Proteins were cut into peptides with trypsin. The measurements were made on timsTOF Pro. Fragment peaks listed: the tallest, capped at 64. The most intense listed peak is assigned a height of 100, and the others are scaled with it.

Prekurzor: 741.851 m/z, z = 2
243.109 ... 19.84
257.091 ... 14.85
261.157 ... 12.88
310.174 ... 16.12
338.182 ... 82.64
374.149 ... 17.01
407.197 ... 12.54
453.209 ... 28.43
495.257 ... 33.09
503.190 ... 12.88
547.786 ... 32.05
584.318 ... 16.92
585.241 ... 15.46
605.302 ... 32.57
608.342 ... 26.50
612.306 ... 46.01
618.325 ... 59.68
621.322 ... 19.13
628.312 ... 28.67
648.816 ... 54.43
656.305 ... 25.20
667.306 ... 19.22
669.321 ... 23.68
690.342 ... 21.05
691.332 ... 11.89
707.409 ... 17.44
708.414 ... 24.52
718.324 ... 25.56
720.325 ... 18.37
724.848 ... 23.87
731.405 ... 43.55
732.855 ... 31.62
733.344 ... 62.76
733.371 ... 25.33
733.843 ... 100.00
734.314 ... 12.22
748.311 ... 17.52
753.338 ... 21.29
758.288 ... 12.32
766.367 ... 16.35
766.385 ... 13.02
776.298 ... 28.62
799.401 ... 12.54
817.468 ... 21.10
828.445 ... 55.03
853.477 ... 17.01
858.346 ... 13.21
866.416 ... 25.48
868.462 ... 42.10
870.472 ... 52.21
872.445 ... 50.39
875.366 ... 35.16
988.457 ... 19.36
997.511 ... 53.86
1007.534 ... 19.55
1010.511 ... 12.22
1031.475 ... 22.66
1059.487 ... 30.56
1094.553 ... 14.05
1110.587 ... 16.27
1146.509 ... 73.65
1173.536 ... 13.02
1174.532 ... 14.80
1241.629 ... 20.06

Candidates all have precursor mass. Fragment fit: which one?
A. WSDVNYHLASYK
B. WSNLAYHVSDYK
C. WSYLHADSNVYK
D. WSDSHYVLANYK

The answer is D. Ion types: b and y; matched: 6 for A, 4 for B, 4 for C and 15 for D.

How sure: 99%
Peak annotations:
y2+: 310.17
y4+: 495.26
y5+: 608.34
y6+: 707.41
y7+: 870.47
y8+: 1007.53
y9+: 1094.55
y9++: 547.79
y10++: 605.30
y11++: 648.82
b6+: 776.30
b7+: 875.37
b8+: 988.46
b9+: 1059.49
b10+: 1173.54
y3-NH3+: 407.20
b6-H2O+: 758.29
a6+: 748.31
prec-H2O++: 732.86
prec-NH3++: 733.34
int. DSHY: 503.19
prec-NH3++ 13C: 733.84
b10+ 13C: 1174.53